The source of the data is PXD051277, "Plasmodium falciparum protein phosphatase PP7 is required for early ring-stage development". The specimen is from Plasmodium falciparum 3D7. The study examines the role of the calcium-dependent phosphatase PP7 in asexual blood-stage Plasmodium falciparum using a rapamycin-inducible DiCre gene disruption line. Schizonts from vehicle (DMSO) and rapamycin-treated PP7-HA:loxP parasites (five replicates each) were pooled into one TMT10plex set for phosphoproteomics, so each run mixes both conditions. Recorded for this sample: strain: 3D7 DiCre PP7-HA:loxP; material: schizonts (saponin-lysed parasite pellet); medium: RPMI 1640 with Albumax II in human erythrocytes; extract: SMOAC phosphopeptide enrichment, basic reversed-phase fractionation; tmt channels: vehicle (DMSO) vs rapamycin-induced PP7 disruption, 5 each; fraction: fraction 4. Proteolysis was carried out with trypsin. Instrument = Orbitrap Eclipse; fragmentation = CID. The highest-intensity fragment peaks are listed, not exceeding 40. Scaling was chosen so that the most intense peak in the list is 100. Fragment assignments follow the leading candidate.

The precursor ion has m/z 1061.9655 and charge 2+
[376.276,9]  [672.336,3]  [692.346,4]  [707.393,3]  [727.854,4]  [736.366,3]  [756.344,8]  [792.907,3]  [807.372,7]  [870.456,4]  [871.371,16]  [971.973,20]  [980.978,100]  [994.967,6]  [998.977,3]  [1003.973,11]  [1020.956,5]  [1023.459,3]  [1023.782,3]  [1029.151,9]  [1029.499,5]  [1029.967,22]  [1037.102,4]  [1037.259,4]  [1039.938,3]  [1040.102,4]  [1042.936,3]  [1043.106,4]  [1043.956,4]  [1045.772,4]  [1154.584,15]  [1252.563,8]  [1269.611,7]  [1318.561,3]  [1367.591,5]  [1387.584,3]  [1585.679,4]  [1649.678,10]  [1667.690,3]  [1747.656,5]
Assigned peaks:
* 376.276 = y1 +K[TMT6plex]
* 1252.563 = y7
* 1367.591 = y8 +D
* 756.344 = b4
* 871.371 = b5 +D
* 1318.561 = b8 +HFY
* 1747.656 = b11 +S[Phospho]FD
* 707.393 = y4-98
* 870.456 = y5-98
* 1154.584 = y7-98
* 1269.611 = y8-98
* 692.346 = b4-64
* 807.372 = b5-64
* 1387.584 = b9-98
* 1649.678 = b11-98
* 1029.967 = precursor-64^2
Rank 1: [TMT6plex]-TYM[Oxidation]DDHFYS[Phospho]FDK[TMT6plex] (0.99)
Modified residues: a TMT 6/10/11-plex tag on the N-terminus, oxidation on M3, phosphorylation on S9 and a TMT 6/10/11-plex tag on K12
Molecular formula: C88[13C]8H134N17[15N]2O31PS
Mass error: +0.2 ppm
Matched intensity: 37%
Bond coverage: 4 of 11
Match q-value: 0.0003
Precursor neutral mass: 2121.916 Da
Order not fixed by the main ion series: T1-D4, H6-Y8, S9-D11